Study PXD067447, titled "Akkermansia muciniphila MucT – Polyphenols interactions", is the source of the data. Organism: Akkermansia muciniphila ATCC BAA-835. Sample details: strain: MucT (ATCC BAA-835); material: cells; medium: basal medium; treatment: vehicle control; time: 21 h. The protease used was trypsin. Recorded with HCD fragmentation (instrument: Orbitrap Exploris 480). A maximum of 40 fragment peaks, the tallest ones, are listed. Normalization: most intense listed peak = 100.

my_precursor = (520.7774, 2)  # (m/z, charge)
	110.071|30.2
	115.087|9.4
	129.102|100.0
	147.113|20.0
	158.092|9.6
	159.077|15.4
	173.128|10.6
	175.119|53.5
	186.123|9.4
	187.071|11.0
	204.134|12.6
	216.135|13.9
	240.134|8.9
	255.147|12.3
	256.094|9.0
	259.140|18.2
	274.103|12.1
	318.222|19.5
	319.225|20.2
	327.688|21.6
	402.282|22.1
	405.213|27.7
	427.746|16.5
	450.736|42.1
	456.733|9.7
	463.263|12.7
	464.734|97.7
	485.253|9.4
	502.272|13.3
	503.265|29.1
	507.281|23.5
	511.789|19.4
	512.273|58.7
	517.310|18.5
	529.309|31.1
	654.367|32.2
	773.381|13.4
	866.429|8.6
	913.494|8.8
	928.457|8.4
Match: DASLHDVRK
Est. probability: 0.99
Runners-up: -
Mods: none | Chemical formula: C43H73N15O15 | Calculated mass: 1039.5411 Da | Matched intensity: 35% | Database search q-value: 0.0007 | Organism: Akkermansia muciniphila | Observed mass: 1039.540 Da | Residues the ladder does not order: V7-R8
Assigned peaks:
ion	m/z
y1	147.11
y3	402.28
y4	517.31
y5	654.37
y5^2	327.69
y7^2	427.75
y8^2	463.26
b2	187.07
b3	274.10
y1-H2O	129.10
b3-H2O	256.09
a2	159.08
immonium H	110.07